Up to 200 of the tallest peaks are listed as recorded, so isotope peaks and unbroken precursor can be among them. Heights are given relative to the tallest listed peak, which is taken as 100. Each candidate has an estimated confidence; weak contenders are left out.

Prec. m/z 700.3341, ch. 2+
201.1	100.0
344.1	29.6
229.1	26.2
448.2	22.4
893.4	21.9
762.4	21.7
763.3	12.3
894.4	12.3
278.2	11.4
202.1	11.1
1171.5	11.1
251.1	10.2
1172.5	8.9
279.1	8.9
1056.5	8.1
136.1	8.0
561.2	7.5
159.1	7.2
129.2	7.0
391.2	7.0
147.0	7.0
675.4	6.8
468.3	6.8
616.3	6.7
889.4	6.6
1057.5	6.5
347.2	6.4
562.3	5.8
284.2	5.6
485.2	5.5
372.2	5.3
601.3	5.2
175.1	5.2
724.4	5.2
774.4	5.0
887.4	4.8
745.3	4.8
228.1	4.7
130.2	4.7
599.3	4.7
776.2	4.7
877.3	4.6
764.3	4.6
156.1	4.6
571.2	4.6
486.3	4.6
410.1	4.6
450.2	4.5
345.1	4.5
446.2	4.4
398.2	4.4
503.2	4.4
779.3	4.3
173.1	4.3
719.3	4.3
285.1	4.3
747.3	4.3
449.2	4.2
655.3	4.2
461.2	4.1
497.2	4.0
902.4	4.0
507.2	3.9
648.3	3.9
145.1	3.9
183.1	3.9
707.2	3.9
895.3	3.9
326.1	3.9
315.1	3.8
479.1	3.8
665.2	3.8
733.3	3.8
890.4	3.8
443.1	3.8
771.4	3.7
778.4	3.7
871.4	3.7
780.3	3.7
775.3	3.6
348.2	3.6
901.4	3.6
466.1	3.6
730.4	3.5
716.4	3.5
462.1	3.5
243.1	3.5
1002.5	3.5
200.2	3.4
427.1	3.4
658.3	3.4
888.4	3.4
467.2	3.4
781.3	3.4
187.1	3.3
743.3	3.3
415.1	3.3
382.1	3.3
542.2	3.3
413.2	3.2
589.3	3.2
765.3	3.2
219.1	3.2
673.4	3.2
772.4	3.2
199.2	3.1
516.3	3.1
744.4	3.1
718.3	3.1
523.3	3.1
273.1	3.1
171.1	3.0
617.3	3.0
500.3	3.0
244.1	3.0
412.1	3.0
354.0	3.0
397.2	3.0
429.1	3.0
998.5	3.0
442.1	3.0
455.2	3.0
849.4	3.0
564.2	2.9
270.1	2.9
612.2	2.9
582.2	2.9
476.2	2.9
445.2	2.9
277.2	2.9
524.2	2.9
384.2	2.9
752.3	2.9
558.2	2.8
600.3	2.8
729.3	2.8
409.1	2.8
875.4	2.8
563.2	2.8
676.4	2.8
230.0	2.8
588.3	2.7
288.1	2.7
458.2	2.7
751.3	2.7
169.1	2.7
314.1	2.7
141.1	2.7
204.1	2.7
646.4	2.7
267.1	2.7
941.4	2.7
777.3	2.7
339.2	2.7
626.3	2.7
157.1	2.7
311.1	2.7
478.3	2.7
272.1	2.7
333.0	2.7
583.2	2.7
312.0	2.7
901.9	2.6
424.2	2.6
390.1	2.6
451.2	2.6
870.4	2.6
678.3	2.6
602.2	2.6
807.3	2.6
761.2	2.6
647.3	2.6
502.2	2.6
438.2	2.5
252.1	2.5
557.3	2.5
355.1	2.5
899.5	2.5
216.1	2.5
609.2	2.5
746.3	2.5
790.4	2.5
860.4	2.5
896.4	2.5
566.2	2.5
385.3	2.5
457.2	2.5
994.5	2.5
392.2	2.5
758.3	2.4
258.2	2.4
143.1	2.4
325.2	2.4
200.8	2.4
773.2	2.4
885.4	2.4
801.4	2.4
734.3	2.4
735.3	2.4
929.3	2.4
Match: DIDYMSNLGLMK
Conf.: 99%
Other candidates: none found
Modified residues: none
Elemental formula: C60H98N14O20S2
Calculated monoisotopic mass: 1398.6523 Da
Error: +0.9 ppm
Taxon: Trichodesmium erythraeum
Measured neutral mass: 1398.654 Da
Residues the ladder does not order: D1-I2, N7-L8
Assignments: Imm-Y at 136.1, y1 at 147.0, a2 at 201.1, b2 at 229.1, y2 at 278.2, b3-H2O at 326.1, b3 at 344.1, y3 at 391.2, y3 isotope at 392.2, y4 at 448.2, y4 isotope at 449.2, a4 at 479.1, b4 at 507.2, y6 at 675.4, y6 isotope at 676.4, b6-H2O at 707.2, y7 at 762.4, y7 isotope at 763.3, y8-H2O at 875.4, y8 at 893.4, y8 isotope at 894.4, y9 at 1056.5, y9 isotope at 1057.5, y10 at 1171.5, y10 isotope at 1172.5

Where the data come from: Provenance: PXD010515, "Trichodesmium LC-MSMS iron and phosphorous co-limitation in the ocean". Species: Trichodesmium erythraeum IMS101. Sample details: strain: IMS101. Enzymatic digestion was performed using trypsin. Tandem mass spectra were obtained on Orbitrap Fusion. Low-resolution MS/MS; allow 0.5 m/z on fragment masses.